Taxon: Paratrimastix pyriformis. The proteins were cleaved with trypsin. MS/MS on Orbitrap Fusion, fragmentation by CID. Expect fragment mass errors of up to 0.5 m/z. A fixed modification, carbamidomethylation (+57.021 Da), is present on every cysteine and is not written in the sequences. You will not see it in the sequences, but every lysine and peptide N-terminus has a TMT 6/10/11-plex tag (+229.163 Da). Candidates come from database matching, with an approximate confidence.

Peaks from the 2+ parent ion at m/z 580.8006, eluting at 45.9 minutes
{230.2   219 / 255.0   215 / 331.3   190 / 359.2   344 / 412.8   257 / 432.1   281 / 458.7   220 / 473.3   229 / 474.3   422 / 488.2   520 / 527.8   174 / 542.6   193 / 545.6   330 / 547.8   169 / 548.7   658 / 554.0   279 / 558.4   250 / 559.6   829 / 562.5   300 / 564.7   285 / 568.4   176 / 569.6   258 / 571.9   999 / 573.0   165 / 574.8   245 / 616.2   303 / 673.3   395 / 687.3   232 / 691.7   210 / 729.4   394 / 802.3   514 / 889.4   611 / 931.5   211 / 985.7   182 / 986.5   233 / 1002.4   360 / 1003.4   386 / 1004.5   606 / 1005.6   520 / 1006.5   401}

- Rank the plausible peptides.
  EEQLCPR
ID confidence: near certain

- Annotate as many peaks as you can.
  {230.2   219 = ? / 255.0   215 = y(2)-NH3 / 331.3   190 = a(1) / 359.2   344 = b(1) / 412.8   257 = ? / 432.1   281 = y(3) / 458.7   220 = ? / 473.3   229 = ? / 474.3   422 = ? / 488.2   520 = b(2) / 527.8   174 = ? / 542.6   193 = ? / 545.6   330 = ? / 547.8   169 = ? / 548.7   658 = ? / 554.0   279 = ? / 558.4   250 = ? / 559.6   829 = ? / 562.5   300 = ? / 564.7   285 = ? / 568.4   176 = ? / 569.6   258 = ? / 571.9   999 = prec-H2O++ / 573.0   165 = ? / 574.8   245 = ? / 616.2   303 = b(3) / 673.3   395 = y(5) / 687.3   232 = ? / 691.7   210 = ? / 729.4   394 = b(4) / 802.3   514 = y(6) / 889.4   611 = b(5) / 931.5   211 = ? / 985.7   182 = ? / 986.5   233 = b(6) / 1002.4   360 = ? / 1003.4   386 = ? / 1004.5   606 = ? / 1005.6   520 = ? / 1006.5   401 = ?}

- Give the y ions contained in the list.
  y3, y5 and y6.